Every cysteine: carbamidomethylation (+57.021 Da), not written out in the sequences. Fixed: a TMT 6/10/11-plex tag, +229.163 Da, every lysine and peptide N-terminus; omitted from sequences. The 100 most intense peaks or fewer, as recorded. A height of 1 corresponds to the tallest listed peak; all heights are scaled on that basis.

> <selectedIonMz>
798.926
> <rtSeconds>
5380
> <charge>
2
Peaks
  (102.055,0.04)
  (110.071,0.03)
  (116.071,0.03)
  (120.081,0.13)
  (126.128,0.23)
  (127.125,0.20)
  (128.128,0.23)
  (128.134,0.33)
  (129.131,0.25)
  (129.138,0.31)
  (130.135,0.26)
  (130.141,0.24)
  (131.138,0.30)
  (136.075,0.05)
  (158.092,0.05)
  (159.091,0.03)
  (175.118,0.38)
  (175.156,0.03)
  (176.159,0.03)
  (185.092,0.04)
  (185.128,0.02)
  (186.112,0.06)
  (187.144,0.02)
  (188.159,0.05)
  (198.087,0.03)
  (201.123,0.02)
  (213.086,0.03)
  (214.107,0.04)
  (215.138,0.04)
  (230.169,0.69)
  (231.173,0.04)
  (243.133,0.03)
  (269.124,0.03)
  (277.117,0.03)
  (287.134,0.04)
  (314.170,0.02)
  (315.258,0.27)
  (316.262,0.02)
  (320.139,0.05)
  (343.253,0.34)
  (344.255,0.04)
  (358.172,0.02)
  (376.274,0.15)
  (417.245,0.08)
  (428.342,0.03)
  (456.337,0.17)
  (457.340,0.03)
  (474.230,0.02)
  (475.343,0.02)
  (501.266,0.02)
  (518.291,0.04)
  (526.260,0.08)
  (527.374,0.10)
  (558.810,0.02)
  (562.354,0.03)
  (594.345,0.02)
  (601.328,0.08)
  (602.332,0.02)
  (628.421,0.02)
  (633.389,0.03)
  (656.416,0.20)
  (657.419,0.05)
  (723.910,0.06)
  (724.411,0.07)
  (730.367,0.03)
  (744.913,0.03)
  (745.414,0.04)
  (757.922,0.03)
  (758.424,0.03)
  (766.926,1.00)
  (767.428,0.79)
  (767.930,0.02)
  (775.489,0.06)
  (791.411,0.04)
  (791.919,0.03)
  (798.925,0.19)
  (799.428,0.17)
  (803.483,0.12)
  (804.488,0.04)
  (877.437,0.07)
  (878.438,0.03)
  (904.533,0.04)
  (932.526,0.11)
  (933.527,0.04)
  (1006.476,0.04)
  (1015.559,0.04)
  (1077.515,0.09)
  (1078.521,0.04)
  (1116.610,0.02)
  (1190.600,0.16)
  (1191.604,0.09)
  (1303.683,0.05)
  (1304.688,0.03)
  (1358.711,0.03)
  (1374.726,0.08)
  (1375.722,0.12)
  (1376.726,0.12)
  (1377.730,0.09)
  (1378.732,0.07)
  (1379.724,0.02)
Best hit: ILAEFEM[Oxidation]TLER
Chance of being right: 0.99
Not ruled out: none found
Modified residues: oxidation on M7
Theoretical neutral mass: 1595.8432 Da
Bonds covered: 9 of 10
Precursor neutral mass: 1595.837 Da
Residues the ladder does not order: L9-E10
Fragment ions:
- y1, 175.12
- y3, 417.25
- y4, 518.29
- b1, 343.25
- b2, 456.34
- b3, 527.37
- b4, 656.42
- b5, 803.48
- b6, 932.53
- y1-NH3, 158.09
- y2-NH3, 287.13
- y4-NH3, 501.27
- y5-CH4SO, 601.33
- y6-CH4SO, 730.37
- y7-CH4SO, 877.44
- y8-CH4SO, 1006.48
- y9-CH4SO, 1077.52
- y10-CH4SO, 1190.60
- b7-CH4SO, 1015.56
- b8-CH4SO, 1116.61
- a1, 315.26
- a2, 428.34
- a4, 628.42
- a5, 775.49
- a6, 904.53
- precursor-CH4SO++, 766.93
- precursor++, 798.93
- int(LAE), 314.17
- imm E, 102.06
- imm F, 120.08
- whole tag, 230.17
- reporter ion, 126.13
- reporter ion, 127.13
- reporter ion, 128.13
- reporter ion, 128.13
- reporter ion, 129.13
- reporter ion, 129.14
- reporter ion, 130.14
- reporter ion, 130.14
- reporter ion, 131.14
- whole tag iso1, 231.17
- a1 iso1, 316.26
- b1 iso1, 344.26
- b2 iso1, 457.34
- y5-CH4SO iso1, 602.33
- b4 iso1, 657.42
- precursor-CH4SO++ iso1, 767.43
- precursor-CH4SO++ iso2, 767.93
- precursor++ iso1, 799.43
- b5 iso1, 804.49
- y7-CH4SO iso1, 878.44
- b6 iso1, 933.53
- y9-CH4SO iso1, 1078.52
- y10-CH4SO iso1, 1191.60

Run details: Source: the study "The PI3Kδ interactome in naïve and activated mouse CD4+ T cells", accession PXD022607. Sampled organism(s): Mus musculus. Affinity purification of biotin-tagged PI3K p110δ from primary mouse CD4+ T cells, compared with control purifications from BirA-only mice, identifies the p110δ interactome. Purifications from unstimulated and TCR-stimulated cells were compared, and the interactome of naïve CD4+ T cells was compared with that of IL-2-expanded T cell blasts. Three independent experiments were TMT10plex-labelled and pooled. Recorded for this sample: material: CD4+ T cell blasts; extract: streptavidin affinity purification; mixed: p110δ-AviTag vs control pull-down, unstimulated vs TCR-stimulated. Digestion was done with trypsin. Spectra were acquired by HCD fragmentation; the instrument was Q Exactive Plus.